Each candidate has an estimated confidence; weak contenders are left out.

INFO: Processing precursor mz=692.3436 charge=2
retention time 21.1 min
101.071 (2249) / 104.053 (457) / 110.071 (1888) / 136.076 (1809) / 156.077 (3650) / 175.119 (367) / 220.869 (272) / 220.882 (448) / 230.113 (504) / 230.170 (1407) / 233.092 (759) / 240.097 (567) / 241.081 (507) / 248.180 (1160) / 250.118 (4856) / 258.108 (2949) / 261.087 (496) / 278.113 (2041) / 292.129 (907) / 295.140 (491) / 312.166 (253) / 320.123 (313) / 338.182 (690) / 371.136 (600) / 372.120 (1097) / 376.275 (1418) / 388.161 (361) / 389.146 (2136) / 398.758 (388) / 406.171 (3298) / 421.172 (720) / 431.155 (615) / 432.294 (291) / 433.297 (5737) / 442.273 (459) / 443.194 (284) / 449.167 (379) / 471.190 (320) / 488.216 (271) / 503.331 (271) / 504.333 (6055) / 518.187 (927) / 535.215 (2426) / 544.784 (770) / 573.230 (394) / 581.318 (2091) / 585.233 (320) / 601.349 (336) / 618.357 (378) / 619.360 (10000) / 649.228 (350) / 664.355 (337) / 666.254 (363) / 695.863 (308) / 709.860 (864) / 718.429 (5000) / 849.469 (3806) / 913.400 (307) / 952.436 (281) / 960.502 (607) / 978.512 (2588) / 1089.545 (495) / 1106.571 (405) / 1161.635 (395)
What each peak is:
| m/z | ion |
|---|---|
| 376.275 | y1 |
| 433.297 | y2 |
| 504.333 | y3 |
| 619.360 | y4 |
| 718.429 | y5 |
| 849.469 | y6 |
| 978.512 | y7 |
| 1106.571 | y8 |
| 278.113 | b2 |
| 406.171 | b3 |
| 535.215 | b4 |
| 666.254 | b5 |
| 601.349 | y4-18 |
| 960.502 | y7-18 |
| 1089.545 | y8-17 |
| 544.784 | y8-18^2 |
| 261.087 | b2-17 |
| 388.161 | b3-18 |
| 389.146 | b3-17 |
| 518.187 | b4-17 |
| 649.228 | b5-17 |
| 250.118 | a2 |
| 230.113 | internal-QE-28 |
| 240.097 | internal-QE-18 |
| 258.108 | internal-QE |
| 292.129 | internal-YQ |
| 421.172 | internal-YQE |
| 488.216 | internal-QEMV |
| 101.071 | imm(Q) |
| 104.053 | imm(M) |
| 136.076 | imm(Y) |
| 230.170 | cleaved tag |
Hits:
1) NYQEMVDAGK[TMT6plex], very strong, 99%
Calculated monoisotopic mass: 1382.6703 Da; Matched intensity: 76%; Bond coverage: 8 of 9; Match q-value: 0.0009

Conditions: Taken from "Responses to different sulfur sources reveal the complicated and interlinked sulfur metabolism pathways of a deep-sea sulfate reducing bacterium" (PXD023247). The origin of the sample is Oceanidesulfovibrio marinus. The sample: run type: fraction series; strain: CS1; material: cells. Digest: trypsin. Tandem mass spectra were obtained on Q Exactive Plus by means of HCD fragmentation.